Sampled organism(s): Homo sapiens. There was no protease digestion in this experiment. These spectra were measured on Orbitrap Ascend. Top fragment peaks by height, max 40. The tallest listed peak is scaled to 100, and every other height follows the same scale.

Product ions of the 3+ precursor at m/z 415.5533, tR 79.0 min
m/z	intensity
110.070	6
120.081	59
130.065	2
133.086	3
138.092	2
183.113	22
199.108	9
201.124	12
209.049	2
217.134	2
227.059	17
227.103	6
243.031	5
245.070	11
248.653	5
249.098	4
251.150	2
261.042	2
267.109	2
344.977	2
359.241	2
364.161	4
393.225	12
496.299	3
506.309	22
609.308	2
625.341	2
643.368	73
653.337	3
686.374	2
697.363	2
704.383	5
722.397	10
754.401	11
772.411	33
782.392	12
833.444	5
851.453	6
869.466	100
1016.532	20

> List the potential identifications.
* EVFPEHLARF (99%)

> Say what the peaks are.
393.225  y_3 +ARF
506.309  y_4 +L
643.368  y_5 +H
772.411  y_6 +E
869.466  y_7 +P
1016.532  y_8 +F
754.401  y_6-H2O
851.453  y_7-H2O
201.124  a_2
199.108  int PE-CO
227.103  int PE
249.098  int EH-H2O
251.150  int HL
267.109  int EH
364.161  int PEH
704.383  int PEHLAR
110.070  H immonium
120.081  F immonium

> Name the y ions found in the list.
y3, y4, y5, y6, y7 and y8.

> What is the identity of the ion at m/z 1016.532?
The peak at m/z 1016.532 is the ion y_8, which here means the last 8 residues (FPEHLARF), charge 1+.

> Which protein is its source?
Serine/threonine-protein kinase LATS2 (LATS2, Q9NRM7), residues 761 to 770.